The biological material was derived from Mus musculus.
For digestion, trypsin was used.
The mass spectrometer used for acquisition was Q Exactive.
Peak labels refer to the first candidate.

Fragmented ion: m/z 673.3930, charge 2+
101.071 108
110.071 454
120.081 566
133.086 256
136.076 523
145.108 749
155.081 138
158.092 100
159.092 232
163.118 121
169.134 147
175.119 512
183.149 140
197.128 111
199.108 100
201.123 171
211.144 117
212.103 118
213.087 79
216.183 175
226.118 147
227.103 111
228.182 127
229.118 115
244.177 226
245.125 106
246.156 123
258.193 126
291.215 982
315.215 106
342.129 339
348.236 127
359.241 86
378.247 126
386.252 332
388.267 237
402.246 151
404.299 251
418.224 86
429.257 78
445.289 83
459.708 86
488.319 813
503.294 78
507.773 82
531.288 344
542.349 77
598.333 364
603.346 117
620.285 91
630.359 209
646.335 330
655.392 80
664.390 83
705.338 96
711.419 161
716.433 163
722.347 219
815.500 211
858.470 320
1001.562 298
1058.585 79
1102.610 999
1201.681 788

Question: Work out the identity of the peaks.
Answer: 175.119 y1 +R | 488.319 y4 +ILS | 603.346 y5 +D | 716.433 y6 +L | 815.500 y7 +V | 1001.562 y9 +GE | 1102.610 y10 +T | 244.177 b1 +[+144.1021]-V | 402.246 b3 +TG | 531.288 b4 +E | 630.359 b5 +V | 858.470 b7 +LD | 158.092 y1-NH3 | 245.125 y2-NH3 | 216.183 a1 | 503.294 a4 | 664.390 p-H2O(2+) | 145.108 tag ion

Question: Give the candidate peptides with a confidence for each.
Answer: [+144.1021]-VTGEVLDILSR
Conf.: 99%
Lower-ranked matches: n/a

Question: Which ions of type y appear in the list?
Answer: y1, y4, y5, y6, y7, y9 and y10.

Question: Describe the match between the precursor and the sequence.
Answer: The m/z calculates to 673.3940, so the error is -1.5 ppm.